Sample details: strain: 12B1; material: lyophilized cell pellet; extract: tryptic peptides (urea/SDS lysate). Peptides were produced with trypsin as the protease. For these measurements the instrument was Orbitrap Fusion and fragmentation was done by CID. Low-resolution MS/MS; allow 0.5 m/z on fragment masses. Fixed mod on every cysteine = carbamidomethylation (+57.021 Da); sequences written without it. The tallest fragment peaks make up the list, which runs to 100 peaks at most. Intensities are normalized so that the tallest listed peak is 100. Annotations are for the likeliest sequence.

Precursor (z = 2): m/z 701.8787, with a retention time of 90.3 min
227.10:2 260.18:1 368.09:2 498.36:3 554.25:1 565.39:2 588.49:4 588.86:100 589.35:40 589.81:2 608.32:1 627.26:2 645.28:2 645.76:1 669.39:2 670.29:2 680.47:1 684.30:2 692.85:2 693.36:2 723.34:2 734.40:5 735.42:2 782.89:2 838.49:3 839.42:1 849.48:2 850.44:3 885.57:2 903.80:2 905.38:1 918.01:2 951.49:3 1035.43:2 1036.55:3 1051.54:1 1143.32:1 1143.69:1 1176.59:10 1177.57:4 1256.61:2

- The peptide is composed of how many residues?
  Its length is 13 residues.

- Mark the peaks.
  588.86: y11++; 1176.59: y11; 1177.57: y11 M+1; 838.49: y8; 951.49: y9; 645.28: y12++; 1256.61: b12; 227.10: b2; 565.39: b5; 692.85: prec-H2O++; 839.42: y8 M+1; 260.18: y2

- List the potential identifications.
  ILPQLDDGSGFIK
P(correct): 0.99

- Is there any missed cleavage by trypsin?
  Missed sites: 0.